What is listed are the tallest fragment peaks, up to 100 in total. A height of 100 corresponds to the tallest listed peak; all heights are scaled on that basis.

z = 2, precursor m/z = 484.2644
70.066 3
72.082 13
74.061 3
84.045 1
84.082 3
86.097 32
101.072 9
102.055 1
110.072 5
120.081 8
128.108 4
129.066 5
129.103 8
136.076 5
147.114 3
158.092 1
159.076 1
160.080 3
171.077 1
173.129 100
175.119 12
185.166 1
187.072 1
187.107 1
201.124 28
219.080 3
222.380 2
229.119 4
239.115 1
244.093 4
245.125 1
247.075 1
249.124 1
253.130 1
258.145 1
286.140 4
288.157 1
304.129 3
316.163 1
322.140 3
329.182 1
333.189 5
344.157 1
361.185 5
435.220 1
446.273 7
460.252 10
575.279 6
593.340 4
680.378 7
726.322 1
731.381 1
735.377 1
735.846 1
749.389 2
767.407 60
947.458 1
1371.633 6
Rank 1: TVSSFIASR
Confidence: very high, 99%
Modifications: none; Elemental formula: C42H70N12O14; Calculated monoisotopic mass: 966.5134 Da; Bond coverage: 6 of 8; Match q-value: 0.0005; Source protein: Uncharacterized protein (SMACR_08935, A0A8S8ZPW9); Protein positions: 121-129; Organism: Sordaria macrospora; Precursor neutral mass: 966.514 Da; Stretches of unproven order: T1-V2, A7-S8
Peak assignments: 175.119 -> y1 | 333.189 -> y3 | 446.273 -> y4 | 593.340 -> y5 | 680.378 -> y6 | 767.407 -> y7 | 201.124 -> b2 | 288.157 -> b3 | 158.092 -> y1-NH3 | 245.125 -> y2-NH3 | 316.163 -> y3-NH3 | 749.389 -> y7-H2O | 74.061 -> a1 | 173.129 -> a2 | 159.076 -> int. AS | 187.107 -> int. VS | 304.129 -> int. SSF-H2O | 322.140 -> int. SSF | 72.082 -> imm V | 86.097 -> imm L/I | 120.081 -> imm F

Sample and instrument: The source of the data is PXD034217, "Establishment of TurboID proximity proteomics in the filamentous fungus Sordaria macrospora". This sample is of Sordaria macrospora origin. Sample conditions: material: mycelium; medium: Sordaria Westergaard's medium with 50 nM biotin and 40 mg/L arginine; time: 4 days growth; treatment: biotin boost 10 µM, 30 min; extract: biotin affinity purification (Strep-Tactin). Protease: trypsin. Recorded on Q Exactive HF. Peaks come from MaxQuant's processed lists, in which most multiply charged fragments are given as 1+.